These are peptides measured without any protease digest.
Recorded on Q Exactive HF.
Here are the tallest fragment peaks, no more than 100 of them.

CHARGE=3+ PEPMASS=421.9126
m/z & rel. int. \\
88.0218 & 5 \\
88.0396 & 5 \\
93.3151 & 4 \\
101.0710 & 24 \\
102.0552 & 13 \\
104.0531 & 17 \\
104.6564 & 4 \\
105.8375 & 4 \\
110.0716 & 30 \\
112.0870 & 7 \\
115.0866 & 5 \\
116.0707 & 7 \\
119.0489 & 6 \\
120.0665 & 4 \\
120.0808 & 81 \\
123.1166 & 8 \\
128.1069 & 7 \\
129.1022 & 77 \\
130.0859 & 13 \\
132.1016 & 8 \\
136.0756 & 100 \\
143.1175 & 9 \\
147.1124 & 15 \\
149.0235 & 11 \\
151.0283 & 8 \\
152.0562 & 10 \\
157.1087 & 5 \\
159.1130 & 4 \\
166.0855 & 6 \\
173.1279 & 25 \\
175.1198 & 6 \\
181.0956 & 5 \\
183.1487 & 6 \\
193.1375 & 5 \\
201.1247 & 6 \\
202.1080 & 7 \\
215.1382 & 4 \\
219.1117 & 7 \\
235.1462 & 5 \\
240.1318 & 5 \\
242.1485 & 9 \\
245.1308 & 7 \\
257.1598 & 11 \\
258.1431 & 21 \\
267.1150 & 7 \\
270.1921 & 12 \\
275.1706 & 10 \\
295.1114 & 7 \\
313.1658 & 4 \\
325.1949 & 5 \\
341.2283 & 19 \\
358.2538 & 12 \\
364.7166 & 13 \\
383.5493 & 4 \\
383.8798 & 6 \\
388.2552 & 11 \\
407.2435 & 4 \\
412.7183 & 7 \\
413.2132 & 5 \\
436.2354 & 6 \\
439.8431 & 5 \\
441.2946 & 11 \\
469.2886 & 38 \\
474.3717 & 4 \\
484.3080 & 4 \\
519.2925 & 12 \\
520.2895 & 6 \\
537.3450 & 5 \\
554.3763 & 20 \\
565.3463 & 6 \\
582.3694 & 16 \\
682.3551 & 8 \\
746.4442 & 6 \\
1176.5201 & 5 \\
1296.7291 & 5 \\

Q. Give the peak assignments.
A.
ion	m/z
y1	147.1124
y2	275.1706
y3	388.2552
y4	519.2925
y5	682.3551
b2	270.1921
b3	341.2283
b4	469.2886
b4^2	235.1462
b5	582.3694
y1-18	129.1022
y1-17	130.0859
y2-18	257.1598
y2-17	258.1431
b5-17	565.3463
a4	441.2946
a5	554.3763
imm Q	101.0710
imm M	104.0531
imm R-17	112.0870
imm Y	136.0756

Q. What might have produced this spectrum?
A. RIAQLYMIQK
Certainty: firm

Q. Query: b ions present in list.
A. b2, b3, b4 and b5.

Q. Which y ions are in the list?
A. y1, y2, y3, y4 and y5.